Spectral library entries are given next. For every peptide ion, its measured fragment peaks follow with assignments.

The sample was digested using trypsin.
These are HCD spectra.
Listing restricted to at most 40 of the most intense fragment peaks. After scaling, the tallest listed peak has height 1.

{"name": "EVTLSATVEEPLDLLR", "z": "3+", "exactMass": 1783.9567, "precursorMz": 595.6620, "data": [[129.10, 0.10], [136.08, 0.23], [147.11, 0.11], [159.09, 0.17], [173.13, 0.20], [175.12, 0.29, "y1"], [183.11, 0.17], [183.15, 0.13], [185.17, 0.09], [187.14, 0.20, "int TL-CO"], [201.12, 0.53, "a2"], [215.14, 0.13, "int TL"], [229.12, 0.22, "b2"], [254.15, 0.07], [263.14, 0.12], [268.09, 0.08], [284.16, 0.07], [286.10, 0.19], [288.20, 0.11, "y2"], [312.16, 0.24, "b3-H2O"], [326.17, 0.14, "int PLD"], [330.17, 0.11, "b3"], [363.73, 0.26, "y6^2"], [374.22, 0.09], [401.29, 0.28, "y3"], [425.24, 0.12, "b4-H2O"], [516.32, 0.31, "y4"], [623.32, 0.13], [629.40, 0.18, "y5"], [660.39, 0.24], [666.35, 0.09], [684.36, 0.09, "b7-H2O"], [726.45, 1.00, "y6"], [728.47, 0.07], [773.47, 0.31], [774.48, 0.16], [837.48, 0.10, "y7-H2O"], [855.50, 0.18, "y7"], [886.55, 0.12], [984.53, 0.24, "y8"]]}
Estimated probability: 0.99

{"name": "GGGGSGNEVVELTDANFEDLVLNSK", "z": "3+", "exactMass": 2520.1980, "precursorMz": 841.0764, "data": [[175.12, 0.19], [187.14, 0.43, "int LT-CO"], [197.13, 0.19, "int LT-H2O"], [201.12, 0.24, "int EV-CO"], [202.08, 0.91, "int NS"], [215.14, 0.34, "int LT"], [217.08, 0.21, "int TD"], [229.12, 0.42, "int EV"], [234.15, 0.44, "y2"], [312.16, 0.17, "int LTD-H2O"], [315.17, 0.58, "int LNS"], [328.19, 0.30, "int EVV"], [330.17, 0.53, "int LTD"], [331.16, 0.20, "y3-NH3"], [348.19, 0.66, "y3"], [461.27, 1.00, "y4"], [560.35, 0.41, "y5"], [599.21, 0.23, "b8-NH3"], [616.23, 0.25, "b8"], [668.30, 0.20], [673.42, 0.35, "y6"], [680.27, 0.22], [697.29, 0.29, "b9-H2O"], [715.30, 0.32, "b9"], [788.45, 0.69, "y7"], [796.36, 0.19, "b10-H2O"], [797.35, 0.22, "b10-NH3"], [814.37, 0.35, "b10"], [899.48, 0.19, "y8-H2O"], [913.39, 0.18], [917.50, 0.64, "y8"], [925.40, 0.19, "b11-H2O"], [943.41, 0.42, "b11"], [1038.51, 0.18], [1056.50, 0.20, "b12"], [1064.56, 0.35, "y9"], [1100.53, 0.27], [1128.48, 0.19], [1178.61, 0.35, "y10"], [1242.52, 0.25]]}
Estimated probability: 0.99

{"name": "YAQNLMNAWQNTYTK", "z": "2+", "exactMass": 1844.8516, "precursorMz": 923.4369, "data": [[131.12, 0.22], [136.08, 0.69, "immonium Y"], [207.11, 0.35, "a2"], [216.10, 0.37, "int NT"], [235.11, 0.27, "b2"], [242.15, 0.54], [243.11, 0.39, "int QN"], [248.16, 0.28, "y2"], [314.15, 0.19, "int AQN"], [339.17, 0.22], [356.19, 0.20, "int QNL"], [363.17, 0.31, "b3"], [411.23, 0.26, "y3"], [460.18, 0.19, "b4-NH3"], [477.21, 0.24, "b4"], [512.28, 0.26, "y4"], [545.28, 0.21], [546.30, 0.68], [590.30, 0.29, "b5"], [626.32, 0.49, "y5"], [737.35, 0.22, "y6-NH3"], [754.37, 0.38, "y6"], [762.38, 0.46], [764.36, 0.30], [940.45, 0.61, "y7"], [948.45, 0.74], [1011.49, 0.41, "y8"], [1059.48, 0.20], [1076.51, 0.63], [1087.52, 0.52], [1125.53, 0.67, "y9"], [1189.59, 0.45], [1256.57, 0.80, "y10"], [1290.65, 1.00], [1369.67, 0.22, "y11"], [1389.72, 0.31], [1483.70, 0.28, "y12"], [1527.73, 0.34], [1528.72, 0.36], [1604.80, 0.43]]}
Estimated probability: 0.99

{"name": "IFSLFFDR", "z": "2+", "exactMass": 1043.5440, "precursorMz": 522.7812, "data": [[74.06, 0.05], [84.05, 0.07], [84.08, 0.05], [86.10, 1.00, "immonium L/I"], [87.06, 0.04], [88.04, 0.06, "immonium D"], [101.07, 0.06], [102.06, 0.03], [104.05, 0.04], [110.07, 0.03], [120.08, 0.39, "immonium F"], [129.10, 0.06], [130.09, 0.03], [136.08, 0.05], [147.11, 0.05], [155.12, 0.03], [158.09, 0.02, "y1-NH3"], [159.09, 0.05], [173.13, 0.06, "int SL-CO"], [175.12, 0.13, "y1"], [183.11, 0.06, "int SL-H2O"], [187.14, 0.03], [200.14, 0.10], [201.12, 0.05, "int SL"], [228.13, 0.03], [233.17, 0.18, "a2"], [261.16, 0.05, "b2"], [269.16, 0.02], [273.12, 0.02, "y2-NH3"], [294.18, 0.03], [330.18, 0.03, "b3-H2O"], [348.19, 0.03, "b3"], [437.22, 0.04, "y3"], [440.26, 0.03], [537.32, 0.05], [584.28, 0.07, "y4"], [697.37, 0.03, "y5"], [784.40, 0.21, "y6"], [815.47, 0.03], [931.47, 0.06, "y7"]]}
Estimated probability: 0.99

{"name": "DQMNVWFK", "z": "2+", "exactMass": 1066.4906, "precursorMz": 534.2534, "data": [[74.06, 0.09], [84.05, 0.27, "immonium Q-NH3"], [84.08, 0.31, "immonium K-NH3"], [86.10, 0.87], [87.06, 0.07, "immonium N"], [88.04, 0.54, "a1"], [101.07, 0.09, "immonium Q"], [102.06, 0.08], [104.05, 0.20, "immonium M"], [110.07, 0.16], [115.05, 0.06], [120.08, 0.33, "immonium F"], [129.07, 0.10], [129.10, 0.32, "y1-H2O"], [130.07, 0.07], [130.09, 0.24, "y1-NH3"], [133.06, 1.00], [136.08, 0.18], [143.12, 0.07], [147.11, 0.44, "y1"], [159.09, 0.23, "immonium W"], [167.08, 0.06], [175.12, 0.08], [209.06, 0.13], [214.12, 0.08, "int NV"], [216.10, 0.09, "a2"], [226.08, 0.12, "b2-H2O"], [227.07, 0.24, "b2-NH3"], [239.09, 0.11], [244.09, 0.55, "b2"], [246.09, 0.19, "int MN"], [294.18, 0.41, "y2"], [306.16, 0.11], [345.16, 0.23, "int MNV"], [357.12, 0.08, "b3-H2O"], [400.20, 0.09, "int NVW"], [480.26, 0.32, "y3"], [579.33, 0.10, "y4"], [693.37, 0.16, "y5"], [824.41, 0.23, "y6"]]}
Estimated probability: 0.99